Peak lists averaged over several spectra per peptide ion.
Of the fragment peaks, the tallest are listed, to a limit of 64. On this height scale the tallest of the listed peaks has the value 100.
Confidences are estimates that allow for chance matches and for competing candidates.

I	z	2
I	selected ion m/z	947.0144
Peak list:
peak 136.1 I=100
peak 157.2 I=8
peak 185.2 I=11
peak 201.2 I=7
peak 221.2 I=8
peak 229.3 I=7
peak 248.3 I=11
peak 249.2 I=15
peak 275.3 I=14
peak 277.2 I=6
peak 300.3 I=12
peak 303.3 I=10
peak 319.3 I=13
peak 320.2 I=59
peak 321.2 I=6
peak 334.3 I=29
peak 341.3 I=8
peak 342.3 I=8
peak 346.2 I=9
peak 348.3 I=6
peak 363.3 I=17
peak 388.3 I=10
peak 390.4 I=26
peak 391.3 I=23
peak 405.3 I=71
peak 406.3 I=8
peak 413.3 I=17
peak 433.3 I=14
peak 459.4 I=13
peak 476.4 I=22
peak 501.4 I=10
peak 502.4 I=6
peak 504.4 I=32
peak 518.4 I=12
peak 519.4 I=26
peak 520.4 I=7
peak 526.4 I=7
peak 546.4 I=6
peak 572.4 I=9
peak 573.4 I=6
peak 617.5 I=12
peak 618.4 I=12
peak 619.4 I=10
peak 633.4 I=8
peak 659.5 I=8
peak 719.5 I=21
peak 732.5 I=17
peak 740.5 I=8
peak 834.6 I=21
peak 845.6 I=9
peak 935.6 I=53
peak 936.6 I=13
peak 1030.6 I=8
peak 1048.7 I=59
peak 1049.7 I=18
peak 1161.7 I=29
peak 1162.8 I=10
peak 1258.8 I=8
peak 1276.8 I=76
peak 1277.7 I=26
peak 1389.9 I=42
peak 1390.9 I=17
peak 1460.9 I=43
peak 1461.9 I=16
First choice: VGYIAIDILTDTVEAATK
Posterior probability: 99%
Formula: C85H141N19O29
Monoisotopic mass: 1892.0143 Da
Share of listed intensity explained: 76%
Backbone bonds with an ion: 15 of 17
Order not shown by the fragments: V1-G2, T17-K18
What each peak is:
m/z 136.1: Imm-Y
m/z 157.2: b2
m/z 248.3: y2
m/z 319.3: y3
m/z 320.2: b3
m/z 390.4: y4
m/z 405.3: a4
m/z 433.3: b4
m/z 459.4: y9-H2O++
m/z 476.4: a5
m/z 501.4: y5-H2O
m/z 504.4: b5
m/z 519.4: y5
m/z 520.4: y5 isotope
m/z 572.4: y11-H2O++
m/z 617.5: b6
m/z 618.4: y6
m/z 719.5: y7
m/z 732.5: b7
m/z 834.6: y8
m/z 845.6: b8
m/z 935.6: y9
m/z 936.6: y9 isotope
m/z 1030.6: y10-H2O
m/z 1048.7: y10
m/z 1049.7: y10 isotope
m/z 1161.7: y11
m/z 1162.8: y11 isotope
m/z 1258.8: y12-H2O
m/z 1276.8: y12
m/z 1277.7: y12 isotope
m/z 1389.9: y13
m/z 1390.9: y13 isotope
m/z 1460.9: y14
m/z 1461.9: y14 isotope

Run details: Source organism: Zea mays. Peptide fragmentation: HCD. Fragments were measured at unit resolution, so match them within 0.5 m/z.